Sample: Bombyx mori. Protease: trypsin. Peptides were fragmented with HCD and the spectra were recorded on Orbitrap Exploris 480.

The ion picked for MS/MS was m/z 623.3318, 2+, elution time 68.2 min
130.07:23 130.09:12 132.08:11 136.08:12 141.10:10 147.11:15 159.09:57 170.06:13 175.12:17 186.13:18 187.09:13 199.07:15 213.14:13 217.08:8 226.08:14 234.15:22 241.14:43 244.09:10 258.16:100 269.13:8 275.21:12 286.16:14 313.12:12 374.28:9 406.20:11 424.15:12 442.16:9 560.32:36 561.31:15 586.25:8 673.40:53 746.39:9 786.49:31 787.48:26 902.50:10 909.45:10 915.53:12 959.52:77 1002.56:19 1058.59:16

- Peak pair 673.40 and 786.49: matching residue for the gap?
  They sit 113.09 apart, and that matches leucine or isoleucine (L/I) (residue mass 113.08).

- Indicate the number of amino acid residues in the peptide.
  Residues: 11.

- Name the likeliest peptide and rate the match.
  ENSEIISNLAR
P(correct): 99%

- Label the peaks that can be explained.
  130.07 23 unassigned
130.09 12 unassigned
132.08 11 unassigned
136.08 12 unassigned
141.10 10 unassigned
147.11 15 unassigned
159.09 57 unassigned
170.06 13 unassigned
175.12 17 y1
186.13 18 unassigned
187.09 13 unassigned
199.07 15 unassigned
213.14 13 unassigned
217.08 8 unassigned
226.08 14 b2-H2O
234.15 22 unassigned
241.14 43 unassigned
244.09 10 b2
258.16 100 unassigned
269.13 8 unassigned
275.21 12 unassigned
286.16 14 unassigned
313.12 12 b3-H2O
374.28 9 unassigned
406.20 11 unassigned
424.15 12 unassigned
442.16 9 b4-H2O
560.32 36 y5
561.31 15 unassigned
586.25 8 unassigned
673.40 53 y6
746.39 9 unassigned
786.49 31 y7
787.48 26 unassigned
902.50 10 unassigned
909.45 10 unassigned
915.53 12 y8
959.52 77 unassigned
1002.56 19 y9
1058.59 16 unassigned

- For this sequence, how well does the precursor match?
  We calculate m/z 623.3253, so the error is +10.4 ppm.